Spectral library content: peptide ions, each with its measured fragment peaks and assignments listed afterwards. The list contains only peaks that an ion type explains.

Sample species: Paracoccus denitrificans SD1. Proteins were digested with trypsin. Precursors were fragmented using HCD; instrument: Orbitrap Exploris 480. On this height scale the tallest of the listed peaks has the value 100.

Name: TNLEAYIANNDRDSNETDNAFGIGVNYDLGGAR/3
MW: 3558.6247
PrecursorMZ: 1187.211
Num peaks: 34
329.182 30 b3
360.197 13 y4
430.231 8 a4
458.223 18 b4
473.282 39 y5
511.252 11 y10^2+
512.237 11 b5-17
529.263 22 b5
588.314 8 y6
674.308 13 b6-18
675.298 20 b6-17
692.324 22 b6
751.376 16 y7
788.383 13 b7-17
805.410 11 b7
865.416 30 y8
964.481 15 y9
1021.506 100 y10
1134.586 12 y11
1171.028 15 y22^2+
1191.608 60 y12
1285.582 28 y24^2+
1338.674 33 y13
1369.607 8 y26-17^2+
1378.109 22 y26^2+
1378.615 66 y26^2+ isotope
1409.720 13 y14
1434.661 20 y27^2+
1516.180 13 y28^2+
1523.761 22 y15
1543.198 9 y29-17^2+
1551.701 21 y29^2+
1616.231 11 y30^2+
1616.726 25 y30^2+ isotope
Chance of being right: 99%

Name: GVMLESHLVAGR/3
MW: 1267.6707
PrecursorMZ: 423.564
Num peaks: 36
102.055 2 imm. E
104.053 37 imm. M
110.072 11 imm. H
129.102 100 a2
157.097 20 b2
175.119 5 y1
197.103 2 internal SH-28
217.137 32 internal ML-28
223.156 1 internal HL-28
225.098 6 internal SH
232.140 4 y2
245.132 11 internal ML
251.149 2 internal HL
286.150 2 y3-17
288.137 3 b3
303.177 12 y3
326.697 17 y6^2+
336.130 3 internal ESH-18
338.182 2 internal SHL
354.140 3 internal ESH
361.209 2 y7-18^2+
370.214 19 y7^2+
374.174 3 internal MLE
402.245 27 y4
425.729 12 y8-18^2+
434.735 15 y8^2+
467.224 4 internal LESH
491.277 25 y9^2+
515.330 27 y5
556.797 21 y10^2+
652.389 11 y6
721.409 2 y7-18
739.419 17 y7
850.451 2 y8-18
868.462 18 y8
981.551 4 y9
Chance of being right: 99%

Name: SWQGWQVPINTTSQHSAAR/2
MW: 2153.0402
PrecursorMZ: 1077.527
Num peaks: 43
159.091 3 imm. W
175.118 2 y1
186.087 2 internal QG
244.107 2 internal GW
246.123 3 a2
274.118 6 b2
315.144 4 internal WQ
317.193 2 y3
372.166 8 internal WQG
384.167 2 b3-18
402.177 5 b3
404.224 4 y4
441.187 4 b4-18
459.198 9 b4
471.235 3 internal GWQV
500.224 4 internal QGWQ
541.287 4 y5
617.283 6 a5
627.263 3 b5-18
641.827 4 y12^2+
645.275 4 b5
755.319 3 b6-18
773.335 6 b6
844.407 2 a7
854.391 5 b7-18
857.415 3 y8
872.406 10 b7
876.947 2 y16^2+
932.466 2 y17-17^2+
940.967 2 y17^2+
958.470 5 y9
1055.491 2 y10-17
1069.013 4 precursor-17^2+
1072.512 6 y10
1185.595 2 y11
1264.644 3 y12-18
1265.635 6 y12-17
1282.650 100 y12
1381.719 18 y13
1492.745 3 y14-17
1509.780 11 y14
1695.858 2 y15
1752.885 4 y16
Chance of being right: 99%